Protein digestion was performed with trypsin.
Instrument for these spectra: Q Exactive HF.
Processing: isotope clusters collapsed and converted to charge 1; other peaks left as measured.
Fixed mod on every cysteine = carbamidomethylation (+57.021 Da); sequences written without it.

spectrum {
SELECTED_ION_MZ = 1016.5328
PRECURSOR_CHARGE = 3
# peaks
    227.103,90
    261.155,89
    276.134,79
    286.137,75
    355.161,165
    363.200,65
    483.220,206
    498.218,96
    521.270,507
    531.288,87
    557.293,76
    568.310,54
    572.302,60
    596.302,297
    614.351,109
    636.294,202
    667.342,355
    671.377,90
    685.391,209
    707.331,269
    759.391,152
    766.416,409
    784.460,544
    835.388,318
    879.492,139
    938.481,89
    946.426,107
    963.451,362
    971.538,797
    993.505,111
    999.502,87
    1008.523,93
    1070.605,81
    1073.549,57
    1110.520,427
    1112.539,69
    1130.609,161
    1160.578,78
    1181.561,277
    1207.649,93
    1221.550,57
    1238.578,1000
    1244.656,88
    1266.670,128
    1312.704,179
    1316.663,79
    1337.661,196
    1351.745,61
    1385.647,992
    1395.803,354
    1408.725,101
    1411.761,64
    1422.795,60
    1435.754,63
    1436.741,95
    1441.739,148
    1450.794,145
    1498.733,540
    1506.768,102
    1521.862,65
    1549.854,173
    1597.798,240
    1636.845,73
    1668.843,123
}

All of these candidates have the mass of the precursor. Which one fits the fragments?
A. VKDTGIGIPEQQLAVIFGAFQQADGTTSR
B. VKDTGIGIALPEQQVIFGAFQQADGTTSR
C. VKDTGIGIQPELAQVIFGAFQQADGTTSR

Select A (VKDTGIGIPEQQLAVIFGAFQQADGTTSR).

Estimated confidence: 0.99
Peak identities: 363.200 -> y3 | 521.270 -> y5 | 636.294 -> y6 | 707.331 -> y7 | 835.388 -> y8 | 963.451 -> y9 | 1110.520 -> y10 | 1181.561 -> y11 | 1238.578 -> y12 | 1385.647 -> y13 | 1498.733 -> y14 | 1597.798 -> y15 | 1668.843 -> y16 | 614.351 -> b6 | 671.377 -> b7 | 784.460 -> b8 | 1266.670 -> b12 | 1450.794 -> b14 | 1549.854 -> b15 | 946.426 -> y9-NH3 | 1221.550 -> y12-NH3 | 1422.795 -> a14 | 1521.862 -> a15 | 227.103 -> internal PE | 276.134 -> internal FQ | 355.161 -> internal PEQ | 483.220 -> internal PEQQ | 596.302 -> internal PEQQL | 667.342 -> internal PEQQLA